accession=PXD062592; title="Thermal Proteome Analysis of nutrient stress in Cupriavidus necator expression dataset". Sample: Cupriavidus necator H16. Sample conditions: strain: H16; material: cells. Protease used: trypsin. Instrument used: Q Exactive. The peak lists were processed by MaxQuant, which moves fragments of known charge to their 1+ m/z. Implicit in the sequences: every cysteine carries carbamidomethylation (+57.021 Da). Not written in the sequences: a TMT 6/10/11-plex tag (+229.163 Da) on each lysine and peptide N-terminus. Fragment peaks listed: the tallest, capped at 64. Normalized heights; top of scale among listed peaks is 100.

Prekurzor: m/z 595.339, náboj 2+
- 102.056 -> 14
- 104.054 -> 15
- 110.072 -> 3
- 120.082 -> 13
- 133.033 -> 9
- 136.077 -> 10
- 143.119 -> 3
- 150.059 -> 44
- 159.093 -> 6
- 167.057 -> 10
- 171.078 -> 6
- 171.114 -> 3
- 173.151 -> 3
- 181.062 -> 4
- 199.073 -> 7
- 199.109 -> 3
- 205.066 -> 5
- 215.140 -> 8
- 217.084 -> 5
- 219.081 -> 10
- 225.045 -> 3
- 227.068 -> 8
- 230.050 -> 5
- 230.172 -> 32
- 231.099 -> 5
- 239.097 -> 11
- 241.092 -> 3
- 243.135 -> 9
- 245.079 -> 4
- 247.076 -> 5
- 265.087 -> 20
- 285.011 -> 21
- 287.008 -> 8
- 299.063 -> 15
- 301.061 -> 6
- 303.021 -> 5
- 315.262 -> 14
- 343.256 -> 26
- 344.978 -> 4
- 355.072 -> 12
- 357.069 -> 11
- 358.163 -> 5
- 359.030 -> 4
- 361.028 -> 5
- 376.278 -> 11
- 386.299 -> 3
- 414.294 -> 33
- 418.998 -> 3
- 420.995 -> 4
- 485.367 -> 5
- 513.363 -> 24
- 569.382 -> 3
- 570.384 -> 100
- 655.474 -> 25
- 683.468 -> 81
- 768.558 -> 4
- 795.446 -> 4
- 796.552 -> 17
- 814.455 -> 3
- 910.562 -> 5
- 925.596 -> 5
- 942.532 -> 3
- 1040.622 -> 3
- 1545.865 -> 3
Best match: IAVGLLEDM [99%]
Modified residues: only the fixed ones | Calculated monoisotopic mass: 1188.6627 Da | Bonds covered: 8 of 8 | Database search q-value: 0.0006 | Termini: one end was not made by the enzyme
Explained peaks: {"immonium E": 102.056, "immonium M": 104.054, "int(AV-28)": 143.119, "y1": 150.059, "int(AV)": 171.114, "int(LE-28)": 215.140, "int(ED-28)": 217.084, "int(ED-18)": 227.068, "tag ion": 230.172, "int(LE)": 243.135, "int(ED)": 245.079, "y2-18": 247.076, "y2": 265.087, "a1": 315.262, "b1": 343.256, "int(LED)": 358.163, "a2": 386.299, "b2": 414.294, "a3": 485.367, "b3": 513.363, "b4": 570.384, "a5": 655.474, "b5": 683.468, "a6": 768.558, "b6": 796.552, "b7": 925.596, "b8": 1040.622}